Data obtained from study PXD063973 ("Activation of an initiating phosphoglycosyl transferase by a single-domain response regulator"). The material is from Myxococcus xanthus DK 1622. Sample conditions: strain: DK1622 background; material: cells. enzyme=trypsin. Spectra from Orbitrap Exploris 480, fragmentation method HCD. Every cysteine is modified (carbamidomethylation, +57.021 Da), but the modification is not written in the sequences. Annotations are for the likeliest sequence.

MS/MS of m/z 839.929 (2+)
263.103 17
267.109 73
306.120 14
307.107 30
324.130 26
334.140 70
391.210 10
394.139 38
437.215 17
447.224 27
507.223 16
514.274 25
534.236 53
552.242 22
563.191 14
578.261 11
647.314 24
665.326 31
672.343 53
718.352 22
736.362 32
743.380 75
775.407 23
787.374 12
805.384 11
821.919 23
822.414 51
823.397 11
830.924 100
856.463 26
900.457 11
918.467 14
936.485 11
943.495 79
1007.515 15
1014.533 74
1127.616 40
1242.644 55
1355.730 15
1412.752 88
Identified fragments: 514.274 is y5; 672.343 is y7 +GT; 743.380 is y8 +A; 856.463 is y9 +I; 943.495 is y10 +S; 1014.533 is y11 +A; 1127.616 is y12 +L; 1242.644 is y13 +D; 1355.730 is y14 +L; 1412.752 is y15 +G; 775.407 is y16++ +H; 267.109 is b2 +EH; 324.130 is b3 +G; 437.215 is b4 +L; 552.242 is b5 +D; 665.326 is b6 +L; 736.362 is b7 +A; 823.397 is b8 +S; 936.485 is b9 +I; 1007.515 is b10 +A; 306.120 is b3-H2O; 534.236 is b5-H2O; 647.314 is b6-H2O; 718.352 is b7-H2O; 805.384 is b8-H2O; 918.467 is b9-H2O; 830.924 is prec-H2O++
ID: EHGLDLASIAGTGPQGR
Confidence: confident, 99%
Molecular formula: C70H115N23O25
Monoisotopic mass: 1677.8434 Da
Share of listed intensity explained: 76%
Protein's organism: Myxococcus xanthus